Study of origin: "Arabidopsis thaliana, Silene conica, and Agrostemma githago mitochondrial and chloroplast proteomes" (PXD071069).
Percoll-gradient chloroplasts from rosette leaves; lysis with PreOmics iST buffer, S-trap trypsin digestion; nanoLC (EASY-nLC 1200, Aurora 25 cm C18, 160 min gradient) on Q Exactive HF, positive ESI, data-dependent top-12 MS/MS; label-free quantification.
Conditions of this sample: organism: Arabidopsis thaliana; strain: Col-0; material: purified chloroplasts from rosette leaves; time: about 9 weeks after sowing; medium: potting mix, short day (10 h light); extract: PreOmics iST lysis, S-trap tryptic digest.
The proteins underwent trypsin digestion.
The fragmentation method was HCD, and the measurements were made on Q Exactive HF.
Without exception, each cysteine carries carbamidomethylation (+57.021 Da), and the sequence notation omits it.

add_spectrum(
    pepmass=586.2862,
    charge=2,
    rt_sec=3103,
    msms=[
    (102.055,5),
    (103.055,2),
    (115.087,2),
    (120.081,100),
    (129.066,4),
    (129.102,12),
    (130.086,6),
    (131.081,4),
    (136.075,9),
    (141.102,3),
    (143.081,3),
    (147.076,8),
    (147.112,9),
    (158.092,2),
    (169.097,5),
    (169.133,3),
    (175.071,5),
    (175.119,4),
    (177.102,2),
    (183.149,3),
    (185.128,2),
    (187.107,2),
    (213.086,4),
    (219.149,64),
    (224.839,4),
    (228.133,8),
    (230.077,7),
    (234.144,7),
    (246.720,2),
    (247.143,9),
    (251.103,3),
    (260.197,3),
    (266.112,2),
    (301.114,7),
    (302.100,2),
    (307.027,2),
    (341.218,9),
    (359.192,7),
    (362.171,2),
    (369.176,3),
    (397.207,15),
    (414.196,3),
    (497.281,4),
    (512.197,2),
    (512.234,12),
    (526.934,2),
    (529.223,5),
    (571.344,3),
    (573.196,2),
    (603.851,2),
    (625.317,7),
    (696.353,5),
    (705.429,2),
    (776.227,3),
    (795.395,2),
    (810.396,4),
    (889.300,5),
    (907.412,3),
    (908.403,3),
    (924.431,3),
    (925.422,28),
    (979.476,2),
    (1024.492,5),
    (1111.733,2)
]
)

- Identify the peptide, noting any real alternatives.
  FVDNALDYSK
Certainty: 0.99

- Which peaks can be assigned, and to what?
  y1+ (147.112), y2+ (234.144), y3+ (397.207), y4+ (512.234), y5+ (625.317), y6+ (696.353), y7+ (810.396), y8+ (925.422), y9+ (1024.492), b2+ (247.143), b3+ (362.171), y1-H2O+ (129.102), y1-NH3+ (130.086), y8-H2O+ (907.412), y8-NH3+ (908.403), a2+ (219.149), internal AL (185.128), internal DN (230.077), internal YS (251.103), internal DNA (301.114), internal DNAL (414.196), imm(F) (120.081), imm(Y) (136.075)

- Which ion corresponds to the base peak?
  m/z 120.081 = imm(F); the immonium ion of phenylalanine.

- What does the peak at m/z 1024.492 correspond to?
  m/z 1024.492, ion y9+, the last 9 residues (VDNALDYSK), charge 1+.

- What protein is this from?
  Thiamine biosynthetic bifunctional enzyme TH1, chloroplastic (TH1, Q5M731, Arabidopsis thaliana), residues 267 to 276; number of other genes with the same peptide: 1.